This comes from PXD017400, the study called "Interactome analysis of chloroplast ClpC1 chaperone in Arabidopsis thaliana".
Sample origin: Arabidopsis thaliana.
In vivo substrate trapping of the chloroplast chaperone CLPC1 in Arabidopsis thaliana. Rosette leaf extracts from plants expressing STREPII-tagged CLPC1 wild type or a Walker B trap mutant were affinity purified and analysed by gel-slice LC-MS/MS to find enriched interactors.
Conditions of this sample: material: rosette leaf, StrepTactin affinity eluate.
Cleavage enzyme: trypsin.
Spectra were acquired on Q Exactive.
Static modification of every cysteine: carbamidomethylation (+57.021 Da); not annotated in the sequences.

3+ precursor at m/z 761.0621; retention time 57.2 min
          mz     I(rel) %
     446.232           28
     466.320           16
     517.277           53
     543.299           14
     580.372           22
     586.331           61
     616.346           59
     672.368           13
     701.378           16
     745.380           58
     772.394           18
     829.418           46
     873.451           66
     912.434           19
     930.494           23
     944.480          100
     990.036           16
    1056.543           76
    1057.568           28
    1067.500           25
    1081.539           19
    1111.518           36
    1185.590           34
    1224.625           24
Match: STLTDSLVAAAGIIAQEVAGDVR with an aluminium ion in place of three protons (+23.958 Da) (unlocalised) (prob. 40%)
Fragment matches: 446.232 y4, 517.277 y5 +A, 616.346 y6 +V, 745.380 y7 +E, 873.451 y8 +Q, 944.480 y9 +A, 1057.568 y10 +I, 912.434 b9, 1111.518 b12 +AAG, 1224.625 b13 +I